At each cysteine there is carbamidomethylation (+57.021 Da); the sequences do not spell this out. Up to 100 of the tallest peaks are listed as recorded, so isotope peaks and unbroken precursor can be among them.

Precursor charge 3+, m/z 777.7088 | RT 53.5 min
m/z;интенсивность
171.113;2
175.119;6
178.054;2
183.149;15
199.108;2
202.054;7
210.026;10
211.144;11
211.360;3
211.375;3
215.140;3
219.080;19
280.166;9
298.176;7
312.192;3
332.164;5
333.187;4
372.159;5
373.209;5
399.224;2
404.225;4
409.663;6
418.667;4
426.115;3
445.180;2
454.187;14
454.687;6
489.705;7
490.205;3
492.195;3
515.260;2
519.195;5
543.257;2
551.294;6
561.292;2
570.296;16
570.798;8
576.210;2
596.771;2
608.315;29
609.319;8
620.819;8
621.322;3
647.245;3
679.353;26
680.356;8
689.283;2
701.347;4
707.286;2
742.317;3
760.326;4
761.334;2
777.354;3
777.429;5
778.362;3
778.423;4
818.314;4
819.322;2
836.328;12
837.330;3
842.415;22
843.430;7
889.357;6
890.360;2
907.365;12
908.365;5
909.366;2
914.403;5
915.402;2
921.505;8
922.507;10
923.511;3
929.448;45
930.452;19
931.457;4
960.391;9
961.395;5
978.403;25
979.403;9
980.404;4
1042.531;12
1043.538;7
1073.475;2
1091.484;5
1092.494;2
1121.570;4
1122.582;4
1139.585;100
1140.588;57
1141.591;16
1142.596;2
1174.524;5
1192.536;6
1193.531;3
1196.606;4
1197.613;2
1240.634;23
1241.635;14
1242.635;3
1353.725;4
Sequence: AM(ox)ICGGTEAAITPLSYAGFASAR, 0.99
Chemical formula: C100H159N27O33S2 | Calculated monoisotopic mass: 2330.1035 Da | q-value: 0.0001 | Protein: 3-oxoacyl-[acyl-carrier-protein] synthase 2 (fabF, P73283) | Position in protein: 188-210 | Observed mass: 2330.105 Da
Peak identities: 171.113 [int. TP-CO], 175.119 [y1], 183.149 [int. PL-CO], 199.108 [int. TP], 211.144 [int. PL], 215.140 [int. IT], 219.080 [b2], 280.166 [int. PLS-H2O], 298.176 [int. PLS], 312.192 [int. ITP], 332.164 [b3], 333.187 [y3], 399.224 [int. TPLS], 404.225 [y4], 492.195 [b4], 551.294 [y5], 561.292 [y11-H2O^2], 570.296 [y11^2], 570.798 [y11^2 isotope], 608.315 [y6], 609.319 [y6 isotope], 620.819 [y12^2], 621.322 [y12^2 isotope], 679.353 [y7], 680.356 [y7 isotope], 707.286 [b7], 818.314 [b8-H2O], 819.322 [b8-H2O isotope], 836.328 [b8], 837.330 [b8 isotope], 842.415 [y8], 889.357 [b9-H2O], 890.360 [b9-H2O isotope], 907.365 [b9], 908.365 [b9 isotope], 909.366 [b9 2nd isotope], 914.403 [b10-CH4SO], 915.402 [b10-CH4SO isotope], 929.448 [y9], 930.452 [y9 isotope], 931.457 [y9 2nd isotope], 960.391 [b10-H2O], 961.395 [b10-H2O isotope], 978.403 [b10], 979.403 [b10 isotope], 980.404 [b10 2nd isotope], 1042.531 [y10], 1043.538 [y10 isotope], 1073.475 [b11-H2O], 1091.484 [b11], 1092.494 [b11 isotope], 1121.570 [y11-H2O], 1122.582 [y11-H2O isotope], 1139.585 [y11], 1140.588 [y11 isotope], 1141.591 [y11 2nd isotope], 1142.596 [y11 3rd isotope], 1174.524 [b12-H2O], 1192.536 [b12], 1193.531 [b12 isotope], 1240.634 [y12], 1241.635 [y12 isotope], 1242.635 [y12 2nd isotope], 1353.725 [y13]

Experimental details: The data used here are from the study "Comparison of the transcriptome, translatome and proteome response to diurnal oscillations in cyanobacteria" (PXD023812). Sample origin: Synechocystis sp. PCC 6803 substr. GT-I. Conditions of this sample: strain: PCC 6803 substrain GT-I; material: cells; medium: BG-11; setting: turbidostat photobioreactor, artificial day-night light regime, 7% CO2. Enzymatic digestion was performed using trypsin. Run on Q Exactive HF, fragmented with HCD.